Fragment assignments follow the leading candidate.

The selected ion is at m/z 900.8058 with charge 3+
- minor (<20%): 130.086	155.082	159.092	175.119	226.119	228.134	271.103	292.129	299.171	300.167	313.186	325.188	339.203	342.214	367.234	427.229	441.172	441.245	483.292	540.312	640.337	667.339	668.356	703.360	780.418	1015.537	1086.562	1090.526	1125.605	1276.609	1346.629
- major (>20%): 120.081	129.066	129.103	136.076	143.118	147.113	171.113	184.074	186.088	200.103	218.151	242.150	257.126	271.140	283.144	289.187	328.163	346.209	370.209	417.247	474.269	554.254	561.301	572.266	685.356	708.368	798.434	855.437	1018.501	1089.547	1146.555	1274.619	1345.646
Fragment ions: 147.113 [y(1) +K] | 218.151 [y(2) +A] | 289.187 [y(3) +A] | 346.209 [y(4) +G] | 417.247 [y(5) +A] | 474.269 [y(6) +G] | 561.301 [y(7) +S] | 708.368 [y(8) +F] | 855.437 [y(9) +F] | 1018.501 [y(10) +Y] | 1089.547 [y(11) +A] | 1146.555 [y(12) +G] | 1274.619 [y(14) +GA] | 1345.646 [y(15) +A] | 703.360 [b(8)] | 1015.537 [b(12)] | 129.103 [y(1)-H2O] | 130.086 [y(1)-NH3] | 184.074 [b(3)-H2O] | 271.103 [b(4)-H2O] | 572.266 [b(7)-H2O] | 685.356 [b(8)-H2O] | 798.434 [b(9)-H2O] | 129.066 [int GA] | 143.118 [int LG-CO] | 171.113 [int LG] | 186.088 [int GAG] | 200.103 [int GAA] | 228.134 [int AVG] | 242.150 [int LGA] | 257.126 [int AGAG] | 271.140 [int GAAA] | 292.129 [int GAY] | 299.171 [int AAVG] | 313.186 [int LGAA] | 120.081 [immonium F] | 136.076 [immonium Y]
Putative peptide: GGSSSTILLGAAAVGLAGAGAYFFSGAGAAK [high, 99%]
PTMs: none
Theoretical neutral mass: 2699.3919 Da
Mass error: +1.4 ppm
Explained intensity: 74%
Taxon: Neurospora crassa

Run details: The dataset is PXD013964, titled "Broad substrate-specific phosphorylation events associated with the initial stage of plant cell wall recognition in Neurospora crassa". The sample analysed here came from Neurospora crassa. Recorded for this sample: strain: FGSC 2489; genotype: wild type; medium: Vogel's salts, pre-grown on 2% sucrose; treatment: D-galacturonic acid + L-rhamnose; dose: 1 mM each; time: 2 minute. The proteins had been digested by trypsin. Acquisition was done on Q Exactive.